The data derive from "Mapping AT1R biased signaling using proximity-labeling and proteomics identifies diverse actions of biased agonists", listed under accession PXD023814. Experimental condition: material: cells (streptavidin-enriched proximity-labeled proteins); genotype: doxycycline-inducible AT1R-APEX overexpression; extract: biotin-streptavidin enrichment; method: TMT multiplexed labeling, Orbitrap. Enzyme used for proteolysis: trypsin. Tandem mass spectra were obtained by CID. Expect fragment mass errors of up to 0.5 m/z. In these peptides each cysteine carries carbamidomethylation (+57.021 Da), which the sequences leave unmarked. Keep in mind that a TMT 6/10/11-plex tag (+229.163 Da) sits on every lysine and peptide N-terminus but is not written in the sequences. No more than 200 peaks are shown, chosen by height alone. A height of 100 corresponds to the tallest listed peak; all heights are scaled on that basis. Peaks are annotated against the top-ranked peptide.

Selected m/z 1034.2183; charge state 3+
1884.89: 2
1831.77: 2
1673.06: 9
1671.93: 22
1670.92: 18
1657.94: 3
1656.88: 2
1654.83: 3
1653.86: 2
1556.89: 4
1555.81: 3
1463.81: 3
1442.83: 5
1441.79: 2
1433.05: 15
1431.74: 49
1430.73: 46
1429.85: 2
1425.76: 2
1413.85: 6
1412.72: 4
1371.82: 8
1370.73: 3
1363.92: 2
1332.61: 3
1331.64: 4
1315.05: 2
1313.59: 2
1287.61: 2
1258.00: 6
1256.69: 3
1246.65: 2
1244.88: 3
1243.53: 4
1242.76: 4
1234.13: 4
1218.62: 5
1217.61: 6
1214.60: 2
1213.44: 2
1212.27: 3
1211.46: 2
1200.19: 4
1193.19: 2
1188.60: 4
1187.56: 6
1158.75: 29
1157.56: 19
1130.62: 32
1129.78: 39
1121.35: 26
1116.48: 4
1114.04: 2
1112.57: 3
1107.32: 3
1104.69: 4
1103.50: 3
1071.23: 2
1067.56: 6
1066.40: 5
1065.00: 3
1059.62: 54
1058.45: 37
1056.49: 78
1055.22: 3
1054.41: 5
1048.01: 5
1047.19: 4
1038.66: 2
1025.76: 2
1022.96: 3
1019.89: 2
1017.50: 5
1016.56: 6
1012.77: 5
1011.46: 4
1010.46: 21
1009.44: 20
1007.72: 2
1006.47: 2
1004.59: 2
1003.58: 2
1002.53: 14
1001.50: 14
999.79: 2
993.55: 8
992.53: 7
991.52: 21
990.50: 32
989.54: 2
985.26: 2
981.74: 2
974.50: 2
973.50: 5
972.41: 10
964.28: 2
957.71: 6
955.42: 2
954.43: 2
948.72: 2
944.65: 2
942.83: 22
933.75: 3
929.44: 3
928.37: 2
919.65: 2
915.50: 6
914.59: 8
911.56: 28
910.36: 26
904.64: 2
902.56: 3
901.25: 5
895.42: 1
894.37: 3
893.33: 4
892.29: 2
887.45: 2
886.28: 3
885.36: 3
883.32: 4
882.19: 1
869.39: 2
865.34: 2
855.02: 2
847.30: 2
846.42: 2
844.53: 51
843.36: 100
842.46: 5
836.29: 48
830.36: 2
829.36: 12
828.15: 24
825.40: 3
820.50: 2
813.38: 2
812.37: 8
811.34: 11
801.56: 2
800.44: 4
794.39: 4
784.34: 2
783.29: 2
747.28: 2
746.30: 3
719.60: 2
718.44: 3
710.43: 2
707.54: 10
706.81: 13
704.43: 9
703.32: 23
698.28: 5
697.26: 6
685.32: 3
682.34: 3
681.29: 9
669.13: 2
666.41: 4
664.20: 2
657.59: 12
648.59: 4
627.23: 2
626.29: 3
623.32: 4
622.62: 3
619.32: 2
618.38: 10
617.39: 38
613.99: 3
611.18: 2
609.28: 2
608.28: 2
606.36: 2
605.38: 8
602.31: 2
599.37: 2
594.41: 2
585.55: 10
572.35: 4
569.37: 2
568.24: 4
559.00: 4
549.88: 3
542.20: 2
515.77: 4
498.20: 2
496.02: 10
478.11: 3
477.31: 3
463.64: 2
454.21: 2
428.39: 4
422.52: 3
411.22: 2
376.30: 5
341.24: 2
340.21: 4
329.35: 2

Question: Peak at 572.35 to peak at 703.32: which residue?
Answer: gap=130.97; residue=methionine (M); residue mass=131.04

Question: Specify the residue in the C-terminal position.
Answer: It is lysine (K).

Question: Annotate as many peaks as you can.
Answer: y1 = 376.30, y4 = 617.39, y5 = 746.30, y6 = 843.36, y7 = 990.50, y7^2 = 496.02, y9 = 1217.61, y13 = 1670.92, y13^2 = 836.29, y19^2 = 1065.00, b2 = 428.39, b4 = 572.35, b5 = 703.32, b6 = 800.44, b8 = 972.41, b10 = 1116.48, b11 = 1187.56, b13 = 1331.64, b14 = 1430.73, b18^2 = 942.83, b20^2 = 1056.49, b21^2 = 1129.78, y6-H2O = 825.40, y12-H2O = 1555.81, b5-H2O = 685.32, b13-H2O^2 = 657.59, b14-H2O = 1412.72, b14-H2O^2 = 706.81, a9 = 1001.50, y4 iso1 = 618.38, b5 iso1 = 704.43, b6 iso1 = 801.56, y6 iso1 = 844.53, y7 iso1 = 991.52, b11 iso1 = 1188.60, y9 iso1 = 1218.62, b13 iso1 = 1332.61, b14 iso1 = 1431.74, y13 iso1 = 1671.93

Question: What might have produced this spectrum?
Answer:
1) VVGSMPTAGSAGSVPENLNLFPEPGSK, probability 99%

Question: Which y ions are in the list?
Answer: y1, y4, y5, y6, y7, y9, y13 and y19.

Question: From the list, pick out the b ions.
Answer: b2, b4, b5, b6, b8, b10, b11, b13, b14, b18, b20 and b21.

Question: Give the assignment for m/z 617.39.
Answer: The peak at m/z 617.39 is assigned to y4, which represents the last 4 residues (PGSK), charge 1+.

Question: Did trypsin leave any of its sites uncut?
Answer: No site was missed.